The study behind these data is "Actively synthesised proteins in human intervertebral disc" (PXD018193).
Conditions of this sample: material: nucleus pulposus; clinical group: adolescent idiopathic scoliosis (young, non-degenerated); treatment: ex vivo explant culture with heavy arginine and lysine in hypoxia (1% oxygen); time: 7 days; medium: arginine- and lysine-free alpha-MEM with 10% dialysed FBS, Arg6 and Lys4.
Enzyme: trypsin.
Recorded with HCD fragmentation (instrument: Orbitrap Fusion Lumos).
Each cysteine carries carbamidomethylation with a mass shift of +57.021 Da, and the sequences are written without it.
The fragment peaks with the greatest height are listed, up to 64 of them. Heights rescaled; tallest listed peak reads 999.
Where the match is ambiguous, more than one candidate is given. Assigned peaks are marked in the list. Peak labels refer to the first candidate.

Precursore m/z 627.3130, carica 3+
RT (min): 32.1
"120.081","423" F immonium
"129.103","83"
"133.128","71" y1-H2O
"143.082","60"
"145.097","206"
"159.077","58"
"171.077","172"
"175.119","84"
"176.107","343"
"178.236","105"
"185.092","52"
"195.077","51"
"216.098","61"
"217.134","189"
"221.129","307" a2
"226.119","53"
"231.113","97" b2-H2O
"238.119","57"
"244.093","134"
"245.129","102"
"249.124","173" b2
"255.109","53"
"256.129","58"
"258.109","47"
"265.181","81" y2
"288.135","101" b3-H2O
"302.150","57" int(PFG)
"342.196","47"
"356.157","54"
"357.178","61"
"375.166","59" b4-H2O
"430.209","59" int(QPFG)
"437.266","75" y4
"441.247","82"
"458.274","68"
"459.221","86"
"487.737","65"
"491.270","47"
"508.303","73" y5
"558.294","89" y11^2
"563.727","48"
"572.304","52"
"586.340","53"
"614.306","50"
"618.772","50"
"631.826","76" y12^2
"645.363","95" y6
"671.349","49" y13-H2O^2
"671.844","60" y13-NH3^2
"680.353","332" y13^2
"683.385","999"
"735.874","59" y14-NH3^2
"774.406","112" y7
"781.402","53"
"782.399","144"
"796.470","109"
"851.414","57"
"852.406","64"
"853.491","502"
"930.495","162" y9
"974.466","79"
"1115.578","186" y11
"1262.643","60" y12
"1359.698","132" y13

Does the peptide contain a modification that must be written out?
Yes, this peptide has a SILAC label on K18.

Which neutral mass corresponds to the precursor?
Using (m/z − 1.00728) × 3, the mass is 1878.917 Da.

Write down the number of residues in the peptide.
It has 18 residues.

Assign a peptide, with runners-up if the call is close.
#1 FTGSQPFGQGVEHATANK(+4) | 99%

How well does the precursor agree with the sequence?
The deviation from the calculated m/z of 627.3127 is +0.5 ppm.

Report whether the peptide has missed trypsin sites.
None present.